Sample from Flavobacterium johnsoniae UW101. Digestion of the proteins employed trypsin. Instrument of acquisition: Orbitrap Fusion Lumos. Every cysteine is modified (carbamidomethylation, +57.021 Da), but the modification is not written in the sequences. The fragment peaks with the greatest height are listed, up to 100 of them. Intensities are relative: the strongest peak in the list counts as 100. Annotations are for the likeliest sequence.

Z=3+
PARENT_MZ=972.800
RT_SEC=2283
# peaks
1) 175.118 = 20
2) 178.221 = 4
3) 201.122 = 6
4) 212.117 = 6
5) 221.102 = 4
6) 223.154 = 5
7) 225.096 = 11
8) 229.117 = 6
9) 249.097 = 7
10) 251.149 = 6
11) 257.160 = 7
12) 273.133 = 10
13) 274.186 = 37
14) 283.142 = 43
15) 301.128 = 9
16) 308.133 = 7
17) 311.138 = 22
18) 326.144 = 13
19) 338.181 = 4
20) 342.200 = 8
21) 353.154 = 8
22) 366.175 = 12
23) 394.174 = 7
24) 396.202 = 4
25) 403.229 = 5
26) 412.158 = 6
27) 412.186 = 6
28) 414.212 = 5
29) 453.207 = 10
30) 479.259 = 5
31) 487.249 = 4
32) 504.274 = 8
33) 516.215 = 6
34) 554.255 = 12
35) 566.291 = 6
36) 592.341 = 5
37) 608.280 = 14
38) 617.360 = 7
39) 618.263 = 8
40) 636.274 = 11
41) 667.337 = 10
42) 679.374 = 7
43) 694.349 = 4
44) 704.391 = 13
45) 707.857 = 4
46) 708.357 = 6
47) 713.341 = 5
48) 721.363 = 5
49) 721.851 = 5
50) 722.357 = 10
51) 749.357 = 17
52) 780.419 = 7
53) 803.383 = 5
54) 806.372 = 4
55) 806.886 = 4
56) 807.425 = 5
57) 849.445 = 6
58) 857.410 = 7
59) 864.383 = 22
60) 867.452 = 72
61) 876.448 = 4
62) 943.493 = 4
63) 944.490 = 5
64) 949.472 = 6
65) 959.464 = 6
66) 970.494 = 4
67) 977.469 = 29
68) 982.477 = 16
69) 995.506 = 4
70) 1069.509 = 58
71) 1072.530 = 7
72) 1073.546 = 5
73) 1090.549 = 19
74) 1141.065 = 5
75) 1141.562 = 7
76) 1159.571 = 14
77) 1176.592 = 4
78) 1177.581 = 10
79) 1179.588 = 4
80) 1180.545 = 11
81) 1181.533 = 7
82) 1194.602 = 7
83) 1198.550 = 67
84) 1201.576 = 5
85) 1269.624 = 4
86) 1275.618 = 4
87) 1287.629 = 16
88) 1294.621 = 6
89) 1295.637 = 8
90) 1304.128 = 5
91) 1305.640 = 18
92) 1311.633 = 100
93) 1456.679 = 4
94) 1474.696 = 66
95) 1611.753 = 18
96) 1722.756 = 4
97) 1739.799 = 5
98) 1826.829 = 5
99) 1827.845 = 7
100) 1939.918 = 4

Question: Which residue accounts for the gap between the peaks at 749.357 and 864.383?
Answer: The interval measures 115.026 and matches aspartate (D), residue mass 115.027.

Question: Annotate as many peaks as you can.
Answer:
175.118 → y(1)
274.186 → y(2)
403.229 → y(3)
504.274 → y(4)
617.360 → y(5)
704.391 → y(6)
867.452 → y(7)
982.477 → y(8)
1069.509 → y(9)
1198.550 → y(10)
1311.633 → y(11)
1474.696 → y(12)
1611.753 → y(13)
1739.799 → y(14)
1826.829 → y(15)
1939.918 → y(16)
1141.065 → y(19) 2+
311.138 → b(2)
412.186 → b(3)
636.274 → b(5)
749.357 → b(6)
864.383 → b(7)
977.469 → b(8)
1090.549 → b(9)
1177.581 → b(10)
1305.640 → b(11)
721.851 → b(12) 2+
803.383 → b(13) 2+
257.160 → y(2)-NH3
487.249 → y(4)-NH3
849.445 → y(7)-H2O
1180.545 → y(10)-H2O
1181.533 → y(10)-NH3
1456.679 → y(12)-H2O
394.174 → b(3)-H2O
618.263 → b(5)-H2O
366.175 → b(6)-H2O 2+
959.464 → b(8)-H2O
1072.530 → b(9)-H2O
1159.571 → b(10)-H2O
1287.629 → b(11)-H2O
713.341 → b(12)-NH3 2+
283.142 → a(2)
608.280 → a(5)
721.363 → a(6)
949.472 → a(8)
201.122 → int. LS
223.154 → int. HL-CO
225.096 → int. SH
229.117 → int. LD
251.149 → int. HL
273.133 → int. HY-CO
301.128 → int. HY
308.133 → int. TSH-H2O
326.144 → int. TSH
338.181 → int. SHL
342.200 → int. LDL
353.154 → int. SQH
414.212 → int. HYL
453.207 → int. SHLD
479.259 → int. HLDL
516.215 → int. SQHY
1141.562 → y(19) 2+ isotope
1827.845 → y(15) isotope

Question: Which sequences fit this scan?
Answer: FYTSHLDLLSQHYLESDYSITEVR, probability 99%

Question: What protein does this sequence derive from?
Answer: GCN5-related N-acetyltransferase (Fjoh_2015, A5FIB9), residues 14 to 37.

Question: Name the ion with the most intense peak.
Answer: The peak at m/z 1311.633 is the ion y(11), which here means the last 11 residues (LESDYSITEVR), charge 1+.

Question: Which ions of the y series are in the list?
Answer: y1, y2, y3, y4, y5, y6, y7, y8, y9, y10, y11, y12, y13, y14, y15, y16 and y19.